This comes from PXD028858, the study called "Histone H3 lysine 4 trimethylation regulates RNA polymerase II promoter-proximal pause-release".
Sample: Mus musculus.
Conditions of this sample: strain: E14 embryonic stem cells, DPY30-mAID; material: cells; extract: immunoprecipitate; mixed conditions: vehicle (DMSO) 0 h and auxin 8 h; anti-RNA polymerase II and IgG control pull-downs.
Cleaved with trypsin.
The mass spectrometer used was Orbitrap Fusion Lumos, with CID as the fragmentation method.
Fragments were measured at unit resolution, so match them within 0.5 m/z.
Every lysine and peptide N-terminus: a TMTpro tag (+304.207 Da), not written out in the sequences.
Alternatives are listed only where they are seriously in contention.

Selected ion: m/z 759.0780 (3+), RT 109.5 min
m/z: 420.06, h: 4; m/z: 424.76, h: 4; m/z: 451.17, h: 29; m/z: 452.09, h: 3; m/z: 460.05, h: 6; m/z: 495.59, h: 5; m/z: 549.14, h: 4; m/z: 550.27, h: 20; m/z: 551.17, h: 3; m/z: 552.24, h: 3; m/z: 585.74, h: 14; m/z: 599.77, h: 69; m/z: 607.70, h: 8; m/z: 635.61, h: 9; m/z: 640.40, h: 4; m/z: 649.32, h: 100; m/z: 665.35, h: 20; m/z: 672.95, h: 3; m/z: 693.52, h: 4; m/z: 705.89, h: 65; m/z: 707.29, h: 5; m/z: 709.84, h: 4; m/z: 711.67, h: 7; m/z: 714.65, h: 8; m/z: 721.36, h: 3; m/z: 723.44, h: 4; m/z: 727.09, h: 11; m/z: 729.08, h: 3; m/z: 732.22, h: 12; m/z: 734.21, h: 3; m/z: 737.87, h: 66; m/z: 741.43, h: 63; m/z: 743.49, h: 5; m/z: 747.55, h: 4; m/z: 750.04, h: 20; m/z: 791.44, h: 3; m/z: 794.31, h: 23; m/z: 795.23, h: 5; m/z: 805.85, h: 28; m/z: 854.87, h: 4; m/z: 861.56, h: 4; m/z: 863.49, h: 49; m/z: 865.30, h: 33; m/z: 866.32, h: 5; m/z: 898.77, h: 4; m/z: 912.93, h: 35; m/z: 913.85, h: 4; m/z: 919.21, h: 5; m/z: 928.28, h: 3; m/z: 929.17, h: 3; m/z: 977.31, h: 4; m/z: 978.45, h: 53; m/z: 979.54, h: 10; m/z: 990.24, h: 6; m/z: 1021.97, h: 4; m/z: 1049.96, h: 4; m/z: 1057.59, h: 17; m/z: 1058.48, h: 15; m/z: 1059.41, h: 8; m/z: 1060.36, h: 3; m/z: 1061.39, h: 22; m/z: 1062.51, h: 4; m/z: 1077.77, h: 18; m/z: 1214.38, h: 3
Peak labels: 451.17 = y1; 452.09 = y1 M+1; 550.27 = y2; 551.17 = y2 M+1; 599.77 = b9++; 607.70 = y8++; 649.32 = b10++; 665.35 = y3; 705.89 = b11++; 732.22 = b12-H2O++; 741.43 = b12++; 794.31 = y4; 795.23 = y4 M+1; 805.85 = b13++; 863.49 = b14++; 865.30 = y5; 866.32 = y5 M+1; 912.93 = b15++; 978.45 = y6; 979.54 = y6 M+1; 1061.39 = b8; 1062.51 = b8 M+1
Peptide call: NEQN(deam)GAAAHVIAEDVK - 70%; NEQ(deam)NGAAAHVIAEDVK - 25%; N(deam)EQNGAAAHVIAEDVK - 5%
Too few site-determining ions to place the modification firmly.
Source protein: DNA-directed RNA polymerase II subunit RPB1 (Polr2a, P08775); Position in protein: 293-308; Organism: Mus musculus; Precursor neutral mass: 2274.212 Da